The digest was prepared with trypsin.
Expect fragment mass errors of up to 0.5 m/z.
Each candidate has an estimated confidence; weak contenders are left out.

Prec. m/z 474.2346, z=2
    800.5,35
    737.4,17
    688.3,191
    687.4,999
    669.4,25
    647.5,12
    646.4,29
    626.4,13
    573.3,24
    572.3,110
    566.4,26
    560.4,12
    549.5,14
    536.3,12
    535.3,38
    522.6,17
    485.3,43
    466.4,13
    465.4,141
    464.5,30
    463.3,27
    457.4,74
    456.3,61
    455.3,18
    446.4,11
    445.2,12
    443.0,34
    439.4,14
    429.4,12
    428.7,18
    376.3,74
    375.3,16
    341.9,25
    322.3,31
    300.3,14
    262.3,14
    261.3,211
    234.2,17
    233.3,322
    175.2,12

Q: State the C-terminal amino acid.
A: That is arginine (R).

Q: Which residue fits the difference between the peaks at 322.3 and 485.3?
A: The distance between the peaks is 163.0, which fits the residue mass of tyrosine (Y), 163.1.

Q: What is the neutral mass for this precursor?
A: Evaluating 2 × (m/z − 1.00728) gives 946.455 Da.

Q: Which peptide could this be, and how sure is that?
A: FLDSYFR (99%)

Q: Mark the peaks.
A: 233.3 a(2); 261.3 b(2); 322.3 y(2); 376.3 b(3); 463.3 b(4); 465.4 prec-H2O++; 485.3 y(3); 572.3 y(4); 573.3 y(4) isotope; 626.4 b(5); 669.4 y(5)-H2O; 687.4 y(5); 688.3 y(5) isotope; 800.5 y(6)

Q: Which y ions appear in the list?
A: y2, y3, y4, y5 and y6.

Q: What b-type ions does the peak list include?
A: b2, b3, b4 and b5.

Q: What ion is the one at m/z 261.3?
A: mz=261.3; ion=b(2); description=the first 2 residues (FL), charge 1+

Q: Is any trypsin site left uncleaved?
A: The peptide contains none.